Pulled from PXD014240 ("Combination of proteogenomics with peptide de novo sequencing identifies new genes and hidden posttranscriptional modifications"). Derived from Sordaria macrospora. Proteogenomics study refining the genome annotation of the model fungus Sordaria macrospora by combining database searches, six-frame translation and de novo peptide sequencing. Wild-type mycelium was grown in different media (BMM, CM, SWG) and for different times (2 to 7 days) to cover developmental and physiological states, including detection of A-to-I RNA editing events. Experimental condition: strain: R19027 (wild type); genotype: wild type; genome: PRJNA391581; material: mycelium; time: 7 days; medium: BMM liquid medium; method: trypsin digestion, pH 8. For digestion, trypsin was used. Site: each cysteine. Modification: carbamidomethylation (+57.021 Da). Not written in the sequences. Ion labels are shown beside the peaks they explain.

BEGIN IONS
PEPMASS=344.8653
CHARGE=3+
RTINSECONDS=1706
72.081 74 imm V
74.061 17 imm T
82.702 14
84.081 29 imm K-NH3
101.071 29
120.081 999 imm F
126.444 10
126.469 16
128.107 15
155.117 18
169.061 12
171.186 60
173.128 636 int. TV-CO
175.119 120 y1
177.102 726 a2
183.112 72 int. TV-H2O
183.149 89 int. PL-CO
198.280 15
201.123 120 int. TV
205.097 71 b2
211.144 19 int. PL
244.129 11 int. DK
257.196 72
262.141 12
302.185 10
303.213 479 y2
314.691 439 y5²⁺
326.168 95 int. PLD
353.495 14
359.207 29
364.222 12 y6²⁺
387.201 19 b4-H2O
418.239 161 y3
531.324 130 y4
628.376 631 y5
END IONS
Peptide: GFTVPLDKR (0.99)
Elemental formula: C47H77N13O13; Monoisotopic mass: 1031.5764 Da; Intensity explained: 94%; Bond coverage: 7 of 8; Precursor neutral mass: 1031.574 Da; Residues the ladder does not order: G1-F2